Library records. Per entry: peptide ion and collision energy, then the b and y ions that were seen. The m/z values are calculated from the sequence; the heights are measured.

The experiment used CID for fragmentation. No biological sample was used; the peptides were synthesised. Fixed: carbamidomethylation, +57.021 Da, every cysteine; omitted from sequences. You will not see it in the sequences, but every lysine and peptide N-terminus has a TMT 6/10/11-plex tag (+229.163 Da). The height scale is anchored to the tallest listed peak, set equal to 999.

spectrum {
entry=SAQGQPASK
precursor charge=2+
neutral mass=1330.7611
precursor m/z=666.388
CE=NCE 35
#Ion m/z	rel_int	ion
1015.573	120	y8
956.500	90	b8
944.536	120	y7
869.468	120	b7
816.478	190	y6
798.431	30	b6
759.456	20	y5
701.378	779	b5
631.398	999	y4
573.319	120	b4
534.345	50	y3
516.298	220	b3
463.308	180	y2
388.239	140	b2
376.276	120	y1
317.202	130	b1
}

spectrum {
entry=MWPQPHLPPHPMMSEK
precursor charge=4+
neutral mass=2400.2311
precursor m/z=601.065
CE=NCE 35
#Ion m/z	rel_int	ion
1282.649	20	y9
1119.597	140	b7
1006.513	20	b6
951.484	40	y6
854.431	50	y5
815.426	230	y12++
774.411	40	b11++
772.401	230	b4
766.899	50	y11++
725.884	999	b10++
723.391	400	y4
698.370	150	y10++
681.016	10	y15+++
675.995	50	b15+++
657.355	70	b9++
644.343	40	b3
641.828	480	y9++
632.981	40	b14+++
618.990	10	y14+++
608.829	70	b8++
593.302	70	y8++
592.350	300	y3
586.639	50	y13+++
560.302	410	b7++
547.290	170	b2
544.775	120	y7++
543.953	220	y12+++
516.610	80	b11+++
511.602	30	y11+++
505.318	80	y2
503.760	150	b6++
484.259	160	b10+++
476.246	629	y6++
427.719	20	y5++
376.276	150	y1
362.199	10	y4++
361.211	30	b1
}

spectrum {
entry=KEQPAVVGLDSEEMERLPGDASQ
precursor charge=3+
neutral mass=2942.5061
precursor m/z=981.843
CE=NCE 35
#Ion m/z	rel_int	ion
1832.833	10	y17
1733.765	30	y16
1563.659	30	y14
1495.888	20	b10
1448.632	50	y13
1399.226	70	b22++
1361.600	20	y12
1355.710	120	b21++
1320.191	110	b20++
1262.678	20	b19++
1234.167	10	b18++
1232.558	40	y11
1210.756	30	b7
1185.641	999	b17++
1129.099	290	b16++
1111.688	30	b6
1103.515	40	y10
1051.048	120	b15++
1012.619	20	b5
921.006	140	b13++
856.485	80	b12++
844.529	60	b3
843.432	80	y8
791.964	30	b11++
748.448	180	b10++
716.471	20	b2
690.934	40	b9++
687.331	50	y7
634.392	60	b8++
605.882	110	b7++
574.247	210	y6
556.347	110	b6++
506.813	110	b5++
471.295	20	b4++
422.768	30	b3++
358.739	20	b2++
}

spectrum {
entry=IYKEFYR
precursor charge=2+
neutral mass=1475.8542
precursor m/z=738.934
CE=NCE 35
#Ion m/z	rel_int	ion
1302.750	679	b6
1139.687	240	b5
1134.615	749	y6
992.618	999	b4
971.551	290	y5
863.576	260	b3
651.879	799	b6++
614.293	180	y4
570.347	500	b5++
567.811	240	y6++
506.318	120	b2
496.813	460	b4++
486.279	240	y5++
485.251	919	y3
343.254	320	b1
338.182	110	y2
}

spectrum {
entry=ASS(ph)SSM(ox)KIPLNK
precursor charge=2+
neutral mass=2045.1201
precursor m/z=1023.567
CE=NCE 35
#Ion m/z	rel_int	ion
1670.859	80	b11
1556.816	30	b10
1491.897	140	y9
1404.865	30	y8
1346.679	340	b8
1317.833	20	y7
1233.595	50	b7
1170.797	70	y6
876.337	60	b6
873.467	60	y11++
835.933	310	b11++
829.951	10	y10++
813.540	140	y5
778.912	70	b10++
746.452	50	y9++
729.302	20	b5
722.370	30	b9++
702.936	40	y8++
700.456	999	y4
673.843	40	b8++
659.420	10	y7++
617.301	90	b7++
603.403	30	y3
585.902	10	y6++
555.238	30	b3
490.319	90	y2
388.239	30	b2
376.276	390	y1
}

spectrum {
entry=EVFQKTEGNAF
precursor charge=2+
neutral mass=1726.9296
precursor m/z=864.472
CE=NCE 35
#Ion m/z	rel_int	ion
1377.778	10	b8
1369.731	100	y10
1320.756	20	b7
1270.663	140	y9
1191.714	20	b6
1123.594	60	y8
1090.666	60	b5
995.536	90	y7
781.933	569	b10++
746.414	999	b9++
733.408	90	b4
689.393	90	b8++
660.882	420	b7++
638.278	30	y6
605.350	90	b3
596.361	100	b6++
545.837	110	b5++
458.281	100	b2
359.213	120	b1
}